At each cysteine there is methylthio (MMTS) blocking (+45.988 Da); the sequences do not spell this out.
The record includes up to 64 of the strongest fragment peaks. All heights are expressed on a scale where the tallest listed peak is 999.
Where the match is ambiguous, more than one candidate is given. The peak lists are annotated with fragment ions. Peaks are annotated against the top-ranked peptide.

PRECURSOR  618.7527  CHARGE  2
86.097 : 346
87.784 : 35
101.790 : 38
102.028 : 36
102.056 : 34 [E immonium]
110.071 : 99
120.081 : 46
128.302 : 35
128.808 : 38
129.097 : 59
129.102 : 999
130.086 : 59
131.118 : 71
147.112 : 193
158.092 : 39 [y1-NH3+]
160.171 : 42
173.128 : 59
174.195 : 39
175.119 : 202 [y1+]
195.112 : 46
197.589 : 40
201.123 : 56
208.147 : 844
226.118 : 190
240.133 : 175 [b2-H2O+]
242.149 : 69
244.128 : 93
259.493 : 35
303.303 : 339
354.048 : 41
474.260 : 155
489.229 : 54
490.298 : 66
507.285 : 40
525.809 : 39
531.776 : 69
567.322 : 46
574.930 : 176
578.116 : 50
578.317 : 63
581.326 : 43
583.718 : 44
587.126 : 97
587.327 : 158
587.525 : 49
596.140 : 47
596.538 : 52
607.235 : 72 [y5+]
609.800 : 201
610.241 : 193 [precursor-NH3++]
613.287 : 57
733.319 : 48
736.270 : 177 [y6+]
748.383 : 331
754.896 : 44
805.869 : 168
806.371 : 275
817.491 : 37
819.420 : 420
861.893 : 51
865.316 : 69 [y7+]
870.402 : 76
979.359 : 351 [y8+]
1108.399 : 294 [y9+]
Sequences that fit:
#1 KENEEGCPER (99%)
Formula: C47H77N15O20S2 | Calculated mass: 1235.4911 Da | Error: -0.2 ppm | Matched intensity: 19% | Backbone bonds with an ion: 6 of 9 | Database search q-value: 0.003 | Species: Mus musculus | Observed mass: 1235.491 Da | Stretches of unproven order: G6-E9

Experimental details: Taxonomy: Mus musculus. Protease for the digest: trypsin. Tandem mass spectra were obtained by HCD.